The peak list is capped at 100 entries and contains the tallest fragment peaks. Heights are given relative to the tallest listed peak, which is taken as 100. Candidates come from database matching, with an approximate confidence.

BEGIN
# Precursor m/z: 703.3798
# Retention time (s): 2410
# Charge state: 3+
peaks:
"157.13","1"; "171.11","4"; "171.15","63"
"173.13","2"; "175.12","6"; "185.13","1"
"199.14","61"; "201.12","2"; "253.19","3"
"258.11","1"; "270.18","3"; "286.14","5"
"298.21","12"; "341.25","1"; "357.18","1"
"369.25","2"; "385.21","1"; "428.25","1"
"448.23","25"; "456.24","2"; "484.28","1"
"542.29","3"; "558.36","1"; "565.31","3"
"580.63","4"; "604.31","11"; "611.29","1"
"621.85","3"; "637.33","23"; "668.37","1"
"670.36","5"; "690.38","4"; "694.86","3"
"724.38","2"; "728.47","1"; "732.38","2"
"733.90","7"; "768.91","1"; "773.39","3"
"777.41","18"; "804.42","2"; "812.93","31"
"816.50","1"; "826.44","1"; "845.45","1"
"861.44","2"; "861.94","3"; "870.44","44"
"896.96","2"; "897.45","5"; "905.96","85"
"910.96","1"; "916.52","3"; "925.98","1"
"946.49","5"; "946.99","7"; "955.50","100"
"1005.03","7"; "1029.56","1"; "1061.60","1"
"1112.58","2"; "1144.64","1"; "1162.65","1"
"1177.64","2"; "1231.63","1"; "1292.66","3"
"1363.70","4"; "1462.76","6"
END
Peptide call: VVVADASSHILSRPIDWSR (99%)
Mods: none
Formula: C93H150N28O28
Calculated monoisotopic mass: 2107.1174 Da
Intensity explained: 92%
Cleavages seen: 13 of 18
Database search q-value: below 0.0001
Protein match: Phosphoserine aminotransferase (serC, Q0KDI3)
Protein positions: 206-224
Organism: Cupriavidus necator
Order not fixed by the main ion series: L11-R13, P14-D16, W17-S18
Peak labels: 955.50 = y17++ | 905.96 = y16++ | 171.15 = a2+ | 199.14 = b2+ | 870.44 = y15++ | 812.93 = y14++ | 448.23 = y3+ | 637.33 = y17+++ | 777.41 = y13++ | 298.21 = b3+ | 604.31 = y16+++ | 733.90 = y12++ | 946.99 = y17-NH3++ | 1005.03 = y18++ | 175.12 = y1+ | 286.14 = int(VAD) | 897.45 = y16-NH3++ | 670.36 = y18+++ | 946.49 = y17-H2O++ | 690.38 = y11++ | 171.11 = int(VA) | 773.39 = y6+ | 270.18 = int(VVA) | 565.31 = y9++ | 861.94 = y15-NH3++ | 621.85 = y10++ | 369.25 = b4+ | 896.96 = y16-H2O++ | 201.12 = int(LS) | 804.42 = y14-NH3++ | 861.44 = y15-H2O++ | 173.13 = int(LS-CO) | 456.24 = y7-H2O++ | 1112.58 = y9-NH3+ | 357.18 = int(VADA) | 484.28 = b5+ | 385.21 = int(VVAD) | 341.25 = a4+ | 768.91 = y13-NH3++ | 258.11 = int(ADA) | 668.37 = b13++

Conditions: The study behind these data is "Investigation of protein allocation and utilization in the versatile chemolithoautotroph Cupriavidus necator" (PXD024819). The material is from Cupriavidus necator H16. Sample details: strain: H16 (DSM 428); genome: GCA_000009285.2; material: whole cells; setting: chemostat steady state; medium: minimal medium, ammonium limitation (fructose carbon source); dilution rate: 0.20 per hour. Proteolysis was carried out with trypsin. The peptide ions were fragmented by HCD; the mass spectrometer was Q Exactive HF.